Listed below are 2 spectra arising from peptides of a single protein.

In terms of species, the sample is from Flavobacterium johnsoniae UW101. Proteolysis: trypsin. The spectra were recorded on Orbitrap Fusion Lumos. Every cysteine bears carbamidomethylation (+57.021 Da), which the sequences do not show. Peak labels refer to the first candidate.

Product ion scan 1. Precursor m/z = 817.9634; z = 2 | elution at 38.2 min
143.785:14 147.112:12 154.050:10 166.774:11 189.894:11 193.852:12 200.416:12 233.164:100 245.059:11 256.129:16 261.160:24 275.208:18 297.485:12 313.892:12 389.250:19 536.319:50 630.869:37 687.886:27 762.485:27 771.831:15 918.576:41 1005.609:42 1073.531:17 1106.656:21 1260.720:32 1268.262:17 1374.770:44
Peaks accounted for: y1 +K (147.112), y2 +K (275.208), y3 +N (389.250), y4 +F (536.319), y6 +LI (762.485), y8 +GV (918.576), y9 +S (1005.609), y10 +T (1106.656), y12 +PG (1260.720), y12^2 (630.869), y14 +GG (1374.770), y14^2 (687.886), b2 +FL (261.160), a2 (233.164), internal PGT (256.129)
Match: FLGGPGTSGVLIFNKK 0.99

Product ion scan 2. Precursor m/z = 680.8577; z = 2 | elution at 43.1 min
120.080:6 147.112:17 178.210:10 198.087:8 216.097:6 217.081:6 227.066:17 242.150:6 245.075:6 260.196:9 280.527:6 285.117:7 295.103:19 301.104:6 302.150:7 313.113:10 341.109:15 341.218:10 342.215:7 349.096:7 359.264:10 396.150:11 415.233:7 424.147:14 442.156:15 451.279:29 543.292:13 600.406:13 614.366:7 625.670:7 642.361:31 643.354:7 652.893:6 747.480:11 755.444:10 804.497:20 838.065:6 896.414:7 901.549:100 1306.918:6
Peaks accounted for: y1 +K (147.112), y2 +I (260.196), y3 +V (359.264), y5 +LQ (600.406), y6 +F (747.480), y7 +G (804.497), y8 +P (901.549), y8^2 (451.279), b2 +ED (245.075), b2-H2O (227.066), b4-H2O (341.109), b5-H2O (442.156), a2 (217.081), internal GGT-H2O (198.087), internal GGT (216.097), internal LQ (242.150), internal PGF (302.150), internal LQV (341.218), internal PGFL (415.233), internal PGFLQ (543.292), internal PGFLQV (642.361), imm(F) (120.080)
Match: EDGGTPGFLQVIK 0.99

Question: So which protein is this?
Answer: Aminotransferase, class V (Fjoh_2795, A5FG50).

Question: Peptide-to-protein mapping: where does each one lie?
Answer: FLGGPGTSGVLIFNKK (256-271), EDGGTPGFLQVIK (305-317).

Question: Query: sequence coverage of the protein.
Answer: Covered residues: 29/495 (6%).